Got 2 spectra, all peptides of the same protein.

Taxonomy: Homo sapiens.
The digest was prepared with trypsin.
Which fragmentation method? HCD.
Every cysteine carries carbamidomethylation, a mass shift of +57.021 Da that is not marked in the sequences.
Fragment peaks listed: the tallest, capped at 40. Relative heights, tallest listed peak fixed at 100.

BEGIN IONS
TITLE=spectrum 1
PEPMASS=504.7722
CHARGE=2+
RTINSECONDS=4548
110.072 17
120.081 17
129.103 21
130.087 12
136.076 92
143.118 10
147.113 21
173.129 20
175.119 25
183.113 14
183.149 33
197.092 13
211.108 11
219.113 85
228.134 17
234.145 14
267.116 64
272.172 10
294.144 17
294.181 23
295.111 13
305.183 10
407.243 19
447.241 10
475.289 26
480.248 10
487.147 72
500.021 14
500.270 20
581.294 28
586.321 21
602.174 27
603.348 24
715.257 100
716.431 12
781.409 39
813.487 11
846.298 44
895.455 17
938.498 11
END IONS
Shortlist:
- LNSLTGEFK - 99%
Fragment assignments: F immonium (120.081), y1-H2O (129.103), y1-NH3 (130.087), y1 (147.113), b2-NH3 (211.108), b2 (228.134), y2 (294.181), y4 (480.248), y5 (581.294), b6 (586.321), y7 (781.409), y8 (895.455)

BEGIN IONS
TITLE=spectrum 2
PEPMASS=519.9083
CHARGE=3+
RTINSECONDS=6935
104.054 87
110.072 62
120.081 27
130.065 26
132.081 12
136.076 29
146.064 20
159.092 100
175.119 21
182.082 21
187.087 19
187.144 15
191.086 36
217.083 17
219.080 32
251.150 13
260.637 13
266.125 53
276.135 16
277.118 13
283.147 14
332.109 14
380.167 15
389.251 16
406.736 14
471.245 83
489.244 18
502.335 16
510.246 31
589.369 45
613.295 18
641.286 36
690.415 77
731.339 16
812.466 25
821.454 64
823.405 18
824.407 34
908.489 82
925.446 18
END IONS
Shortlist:
- AGHPFMWNQHLGY - 99%
Fragment assignments: M immonium (104.054), H immonium (110.072), F immonium (120.081), Y immonium (136.076), W immonium (159.092), y1 (182.082), b3 (266.125), internal-NQH (380.167), y4 (489.244), b5 (510.246), a6 (613.295), b6 (641.286), y6 (731.339)

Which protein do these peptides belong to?
Creatine kinase M-type (CKM, P06732).

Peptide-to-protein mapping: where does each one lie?
LNSLTGEFK (162-170), AGHPFMWNQHLGY (267-279).

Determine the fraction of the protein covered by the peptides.
Sequence coverage is 6% (22 of 381 residues).